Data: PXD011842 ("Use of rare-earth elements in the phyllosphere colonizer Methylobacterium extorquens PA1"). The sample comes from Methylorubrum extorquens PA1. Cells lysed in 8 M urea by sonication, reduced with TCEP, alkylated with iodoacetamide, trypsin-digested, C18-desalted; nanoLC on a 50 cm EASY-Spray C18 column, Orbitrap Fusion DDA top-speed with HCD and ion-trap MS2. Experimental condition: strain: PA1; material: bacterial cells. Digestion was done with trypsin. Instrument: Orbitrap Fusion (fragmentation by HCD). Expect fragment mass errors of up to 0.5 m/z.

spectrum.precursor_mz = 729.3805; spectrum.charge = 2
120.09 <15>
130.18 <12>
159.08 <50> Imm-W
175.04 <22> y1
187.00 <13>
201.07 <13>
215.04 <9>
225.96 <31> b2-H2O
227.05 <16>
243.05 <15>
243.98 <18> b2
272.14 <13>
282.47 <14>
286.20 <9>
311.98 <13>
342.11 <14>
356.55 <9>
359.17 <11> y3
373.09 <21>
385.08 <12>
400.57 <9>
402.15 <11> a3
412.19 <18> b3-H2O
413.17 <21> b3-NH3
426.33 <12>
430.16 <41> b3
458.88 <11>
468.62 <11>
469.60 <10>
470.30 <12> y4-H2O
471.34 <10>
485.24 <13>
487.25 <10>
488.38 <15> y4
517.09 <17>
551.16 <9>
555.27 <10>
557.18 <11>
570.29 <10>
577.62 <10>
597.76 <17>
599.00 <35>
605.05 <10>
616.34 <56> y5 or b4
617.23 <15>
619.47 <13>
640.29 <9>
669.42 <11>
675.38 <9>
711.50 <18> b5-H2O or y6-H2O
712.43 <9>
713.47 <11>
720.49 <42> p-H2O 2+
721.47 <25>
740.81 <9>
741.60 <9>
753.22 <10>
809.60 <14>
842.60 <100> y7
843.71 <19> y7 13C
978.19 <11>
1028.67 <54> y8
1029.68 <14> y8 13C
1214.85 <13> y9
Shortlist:
  QDWWIIQELAR: 99%
Modified residues: none | Formula: C68H100N18O18 | Calculated mass: 1456.7463 Da | Mass error: +0.1 ppm | Share of listed intensity explained: 50% | Backbone bonds with an ion: 6 of 10 | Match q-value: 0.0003 | Residues whose order the peaks leave open: Q1-D2, I5-Q7, L9-A10